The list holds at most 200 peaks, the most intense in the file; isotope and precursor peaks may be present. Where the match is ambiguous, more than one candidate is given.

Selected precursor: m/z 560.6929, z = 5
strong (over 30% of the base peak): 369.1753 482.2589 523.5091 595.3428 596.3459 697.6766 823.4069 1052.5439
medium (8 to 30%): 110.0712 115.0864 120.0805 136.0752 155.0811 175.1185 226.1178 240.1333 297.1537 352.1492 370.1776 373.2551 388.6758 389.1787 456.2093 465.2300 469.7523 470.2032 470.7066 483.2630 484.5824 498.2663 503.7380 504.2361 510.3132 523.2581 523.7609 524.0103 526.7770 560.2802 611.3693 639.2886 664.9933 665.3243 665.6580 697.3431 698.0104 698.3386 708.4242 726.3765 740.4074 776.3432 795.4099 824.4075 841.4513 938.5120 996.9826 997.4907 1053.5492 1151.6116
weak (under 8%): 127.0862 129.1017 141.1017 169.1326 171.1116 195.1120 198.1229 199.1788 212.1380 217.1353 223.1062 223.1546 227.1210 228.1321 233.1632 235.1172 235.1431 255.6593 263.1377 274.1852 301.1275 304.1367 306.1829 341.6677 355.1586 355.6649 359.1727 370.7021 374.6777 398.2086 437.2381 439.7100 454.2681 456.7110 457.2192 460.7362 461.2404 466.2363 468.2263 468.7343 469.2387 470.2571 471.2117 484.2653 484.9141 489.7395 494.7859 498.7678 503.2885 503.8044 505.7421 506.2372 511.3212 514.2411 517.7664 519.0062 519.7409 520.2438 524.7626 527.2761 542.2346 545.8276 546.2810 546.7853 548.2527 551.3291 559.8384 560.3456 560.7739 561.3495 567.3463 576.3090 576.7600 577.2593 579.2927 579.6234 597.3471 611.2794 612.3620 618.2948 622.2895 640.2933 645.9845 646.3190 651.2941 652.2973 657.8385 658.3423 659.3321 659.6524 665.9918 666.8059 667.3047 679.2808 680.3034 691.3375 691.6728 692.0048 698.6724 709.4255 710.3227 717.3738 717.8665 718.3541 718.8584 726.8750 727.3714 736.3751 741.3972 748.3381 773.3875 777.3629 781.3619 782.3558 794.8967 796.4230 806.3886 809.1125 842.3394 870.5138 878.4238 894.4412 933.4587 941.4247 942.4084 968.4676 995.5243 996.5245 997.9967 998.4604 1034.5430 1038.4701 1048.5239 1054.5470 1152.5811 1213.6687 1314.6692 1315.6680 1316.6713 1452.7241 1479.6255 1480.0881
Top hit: [Acetyl]-QAELLLPGAEFHHYVGGPTETHVVR
Estimated confidence: 90%
Could also be: n/a
Mods: acetylation on the N-terminus; Molecular formula: C127H191N35O37; Intensity explained: 35%; Cleavages seen: 18 of 24; Protein's organism: Homo sapiens; Precursor neutral mass: 2798.428 Da; Residues the ladder does not order: Q1-L6, A9-E10
Explained peaks:
175.1185: y1
274.1852: y2
373.2551: y3
510.3132: y4
255.6593: y4++
306.1829: y5++
740.4074: y6
370.7021: y6++
841.4513: y7
938.5120: y8
469.7523: y8++
995.5243: y9
498.2663: y9++
1052.5439: y10
526.7770: y10++
1151.6116: y11
576.3090: y11++
1314.6692: y12
657.8385: y12++
726.3765: y13++
484.5824: y13+++
794.8967: y14++
579.2927: y15+++
968.4676: y17++
645.9845: y17+++
996.9826: y18++
664.9933: y18+++
697.3431: y19+++
1034.5430: y10-H2O
517.7664: y10-H2O++
717.3738: y13-H2O++
717.8665: y13-NH3++
894.4412: b16-NH3++
226.1178: int. PGA
355.1586: int. PGAE
457.2192: int. HYVG
639.2886: int. PGAEFH
665.3243: int. PTETHV
110.0712: immonium H
120.0805: immonium F
136.0752: immonium Y
227.1210: int. PGA 13C
470.2571: y8++ 13C
484.9141: y13+++ 13C
498.7678: y9++ 13C
511.3212: y4 13C
527.2761: y10++ 13C
579.6234: y15+++ 13C
640.2933: int. PGAEFH 13C
646.3190: y17+++ 13C
658.3423: y12++ 13C
697.6766: y19+++ 13C
698.0104: y19+++ 13C2
698.3386: y19+++ 13C3
726.8750: y13++ 13C
727.3714: y13++ 13C2
996.5245: y9 13C
997.4907: y18++ 13C
997.9967: y18++ 13C2
1053.5492: y10 13C
1054.5470: y10 13C2
1315.6680: y12 13C
1316.6713: y12 13C2

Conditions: Sample origin: Homo sapiens. Proteolytic enzyme: trypsin. Dissociation method: HCD.